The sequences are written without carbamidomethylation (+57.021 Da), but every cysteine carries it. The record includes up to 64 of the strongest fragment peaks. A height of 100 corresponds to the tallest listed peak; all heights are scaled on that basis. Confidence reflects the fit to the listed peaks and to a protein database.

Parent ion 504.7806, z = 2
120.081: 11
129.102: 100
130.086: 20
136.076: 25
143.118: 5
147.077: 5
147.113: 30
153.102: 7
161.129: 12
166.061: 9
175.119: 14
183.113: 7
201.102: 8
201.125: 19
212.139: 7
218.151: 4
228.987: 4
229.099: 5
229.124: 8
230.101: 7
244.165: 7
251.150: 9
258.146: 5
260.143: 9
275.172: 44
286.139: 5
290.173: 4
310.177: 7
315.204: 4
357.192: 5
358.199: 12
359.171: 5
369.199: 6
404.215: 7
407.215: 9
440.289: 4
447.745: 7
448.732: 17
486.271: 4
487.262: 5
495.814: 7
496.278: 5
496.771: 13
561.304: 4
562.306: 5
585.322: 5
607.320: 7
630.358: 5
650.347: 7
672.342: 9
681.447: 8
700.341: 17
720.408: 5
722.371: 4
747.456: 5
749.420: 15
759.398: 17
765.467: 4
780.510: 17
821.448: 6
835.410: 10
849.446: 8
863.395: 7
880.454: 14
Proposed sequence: KMVFVEGAK
ID confidence: 99%
PTMs: none; Bonds covered: 7 of 8; Peptide ends: one end was not made by the enzyme; Order taken from the database: F4-V5
Labelled peaks: 120.081: Imm-F; 129.102: y1-18; 130.086: y1-17; 147.113: y1; 201.125: y2-17; 218.151: y2; 258.146: y3-17; 260.143: b2; 275.172: y3; 286.139: int(VEG); 404.215: y4; 650.347: y6; 749.420: y7; 880.454: y8

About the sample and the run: Conditions of this sample: organism: Metallosphaera javensis; material: whole cells; treatment: none (host monoculture). The peptides result from digestion with trypsin. MS instrument: Orbitrap Exploris 480 | fragmentation: HCD.